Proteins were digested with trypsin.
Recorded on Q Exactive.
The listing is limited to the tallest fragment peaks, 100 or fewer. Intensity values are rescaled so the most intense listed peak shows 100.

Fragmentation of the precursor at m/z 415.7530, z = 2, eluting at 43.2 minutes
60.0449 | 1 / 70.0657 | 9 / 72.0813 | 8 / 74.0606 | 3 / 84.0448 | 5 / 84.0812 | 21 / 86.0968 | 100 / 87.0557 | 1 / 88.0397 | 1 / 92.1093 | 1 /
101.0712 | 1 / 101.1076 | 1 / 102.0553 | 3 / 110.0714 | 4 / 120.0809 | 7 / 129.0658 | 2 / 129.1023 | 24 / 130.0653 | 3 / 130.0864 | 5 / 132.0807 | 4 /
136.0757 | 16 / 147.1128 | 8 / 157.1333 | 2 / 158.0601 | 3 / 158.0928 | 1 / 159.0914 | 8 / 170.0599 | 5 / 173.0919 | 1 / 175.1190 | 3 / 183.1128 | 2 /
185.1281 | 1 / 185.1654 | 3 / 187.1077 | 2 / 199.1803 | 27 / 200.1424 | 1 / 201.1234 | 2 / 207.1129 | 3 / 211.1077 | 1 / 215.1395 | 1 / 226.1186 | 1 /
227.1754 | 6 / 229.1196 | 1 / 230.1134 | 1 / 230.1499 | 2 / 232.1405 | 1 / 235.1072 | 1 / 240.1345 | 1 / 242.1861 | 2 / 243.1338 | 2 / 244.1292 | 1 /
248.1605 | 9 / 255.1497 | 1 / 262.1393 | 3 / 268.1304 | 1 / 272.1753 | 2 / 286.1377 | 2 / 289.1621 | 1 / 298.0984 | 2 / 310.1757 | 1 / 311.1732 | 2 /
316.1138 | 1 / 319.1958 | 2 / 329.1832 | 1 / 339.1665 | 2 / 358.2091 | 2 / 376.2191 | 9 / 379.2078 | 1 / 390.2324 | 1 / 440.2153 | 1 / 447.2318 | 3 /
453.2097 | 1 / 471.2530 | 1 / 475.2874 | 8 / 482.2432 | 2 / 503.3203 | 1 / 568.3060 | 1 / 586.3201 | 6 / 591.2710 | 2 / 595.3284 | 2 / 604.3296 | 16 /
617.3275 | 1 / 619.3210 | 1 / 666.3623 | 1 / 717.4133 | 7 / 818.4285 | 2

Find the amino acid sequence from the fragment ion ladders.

The precursor is at m/z 415.7530, its charge is 2+, and its neutral mass is 829.491 Da.

y series, C-terminal end first, starting from the mass of water plus a proton (19.018):
y1 147.1128: +128.0950 = K
y2 248.1605: +101.0477 = T
y3 319.1958: +71.0353 = A
y4 376.2191: +57.0233 = G
y5 475.2874: +99.0683 = V
y6 604.3296: +129.0422 = E
y7 717.4133: +113.0837 = L/I
Subtracting the last y ion from MH+: 113.09 = L/I

This spectrum was matched to LLEVGATK, which has a computed mass of 829.491 Da. Caveat: nothing in these steps tells L from I.

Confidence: secure, 99%
Annotated peaks: 72.0813 (imm V), 74.0606 (imm T), 84.0448 (imm E-H2O), 84.0812 (imm K-NH3), 86.0968 (imm L/I), 101.0712 (int GA-CO), 101.1076 (imm K), 102.0553 (imm E), 129.0658 (int GA), 129.1023 (y1-H2O), 130.0864 (y1-NH3), 147.1128 (y1), 173.0919 (int AT), 199.1803 (a2), 201.1234 (int EV-CO), 211.1077 (int EV-H2O), 215.1395 (int LE-CO), 227.1754 (b2), 229.1196 (int EV), 230.1134 (int GAT), 230.1499 (y2-H2O), 243.1338 (int LE), 248.1605 (y2), 268.1304 (int EVG-H2O), 286.1377 (int EVG), 319.1958 (y3), 329.1832 (int VGAT), 358.2091 (y4-H2O), 376.2191 (y4), 475.2874 (y5), 586.3201 (y6-H2O), 604.3296 (y6), 717.4133 (y7)